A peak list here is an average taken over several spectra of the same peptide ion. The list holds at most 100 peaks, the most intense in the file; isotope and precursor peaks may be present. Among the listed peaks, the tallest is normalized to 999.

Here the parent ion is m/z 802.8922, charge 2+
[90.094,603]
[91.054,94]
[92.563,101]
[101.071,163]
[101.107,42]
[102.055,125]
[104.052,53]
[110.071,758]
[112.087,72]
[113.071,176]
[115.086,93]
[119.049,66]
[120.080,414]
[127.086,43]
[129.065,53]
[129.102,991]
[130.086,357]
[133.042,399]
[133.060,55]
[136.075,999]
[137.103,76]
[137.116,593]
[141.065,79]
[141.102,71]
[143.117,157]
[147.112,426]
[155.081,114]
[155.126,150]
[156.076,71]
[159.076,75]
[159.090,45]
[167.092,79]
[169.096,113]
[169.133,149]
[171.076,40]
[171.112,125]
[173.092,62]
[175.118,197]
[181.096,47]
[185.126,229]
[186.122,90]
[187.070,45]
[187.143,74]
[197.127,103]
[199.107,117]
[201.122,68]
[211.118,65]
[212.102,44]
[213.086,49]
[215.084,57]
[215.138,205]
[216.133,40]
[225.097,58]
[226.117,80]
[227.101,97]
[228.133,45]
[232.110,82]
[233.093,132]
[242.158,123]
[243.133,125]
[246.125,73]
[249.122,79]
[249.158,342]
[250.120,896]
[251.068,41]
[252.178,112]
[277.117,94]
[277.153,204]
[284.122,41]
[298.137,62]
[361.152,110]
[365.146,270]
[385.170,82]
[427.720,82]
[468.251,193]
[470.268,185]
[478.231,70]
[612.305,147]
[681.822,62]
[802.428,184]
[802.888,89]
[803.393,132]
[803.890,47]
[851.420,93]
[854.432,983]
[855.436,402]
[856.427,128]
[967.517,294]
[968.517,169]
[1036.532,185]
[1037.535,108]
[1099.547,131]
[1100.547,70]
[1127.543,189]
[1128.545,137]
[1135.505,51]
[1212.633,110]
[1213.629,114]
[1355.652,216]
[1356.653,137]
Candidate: LEARPTADLC[Carbamidomethyl]IDCK - 99%
Formula: C66H113N19O23S2 | Theoretical neutral mass: 1603.7698 Da | Bonds covered: 8 of 13 | Organism: Escherichia coli
Assignments:
101.11	imm(K)
102.06	imm(E)
112.09	imm(R-NH3)
129.10	y1-H2O
130.09	y1-NH3
133.04	imm(C(cam))
147.11	y1
215.14	a2
232.11	y2-H2O
233.09	y2-NH3
243.13	b2
250.12	y2
365.15	y3
385.17	int PTAD
427.72	b8++
470.27	b4
478.23	y4
612.31	b11-NH3++
681.82	y12++
802.89	precursor++
803.39	precursor++ iso1
803.89	precursor++ iso2
854.43	b8
855.44	b8 iso1
856.43	b8 iso2
967.52	b9
968.52	b9 iso1
1099.55	a10
1100.55	a10 iso1
1127.54	b10
1128.55	b10 iso1
1135.51	y10
1355.65	b12
1356.65	b12 iso1

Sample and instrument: Sampled organism(s): Escherichia coli. Fragmentation by HCD.